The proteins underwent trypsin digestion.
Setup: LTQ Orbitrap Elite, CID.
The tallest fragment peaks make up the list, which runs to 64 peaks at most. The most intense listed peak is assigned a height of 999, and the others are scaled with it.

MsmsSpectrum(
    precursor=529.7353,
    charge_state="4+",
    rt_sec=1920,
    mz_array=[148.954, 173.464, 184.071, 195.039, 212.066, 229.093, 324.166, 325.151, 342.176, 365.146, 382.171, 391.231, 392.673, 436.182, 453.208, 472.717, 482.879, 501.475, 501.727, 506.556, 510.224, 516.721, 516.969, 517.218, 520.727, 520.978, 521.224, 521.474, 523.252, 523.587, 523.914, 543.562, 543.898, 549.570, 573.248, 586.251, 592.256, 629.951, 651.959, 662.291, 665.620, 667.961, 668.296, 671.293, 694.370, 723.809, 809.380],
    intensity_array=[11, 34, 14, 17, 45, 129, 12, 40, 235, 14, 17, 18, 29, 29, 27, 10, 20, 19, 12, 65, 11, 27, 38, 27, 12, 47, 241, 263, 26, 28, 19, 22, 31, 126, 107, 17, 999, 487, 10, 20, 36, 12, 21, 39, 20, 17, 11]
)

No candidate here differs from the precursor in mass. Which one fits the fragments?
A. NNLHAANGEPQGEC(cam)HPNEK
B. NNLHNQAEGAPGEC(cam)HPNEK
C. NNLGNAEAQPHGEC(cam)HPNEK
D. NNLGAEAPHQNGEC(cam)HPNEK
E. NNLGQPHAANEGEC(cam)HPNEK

Answer: D, NNLGAEAPHQNGEC(cam)HPNEK.

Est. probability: 0.99
Fragment assignments: 592.26 [y16+++], 629.95 [y17+++], 342.18 [b3], 229.09 [b2], 549.57 [y14+++], 573.25 [y15+++], 506.56 [y13+++], 212.07 [b2-NH3], 325.15 [b3-NH3], 543.90 [b15+++], 392.67 [y6++], 453.21 [b5-NH3], 668.30 [y18+++ M+1], 482.88 [y12+++], 723.81 [y12++], 382.17 [b4-NH3], 324.17 [b3-H2O], 667.96 [y18+++], 472.72 [y17++++]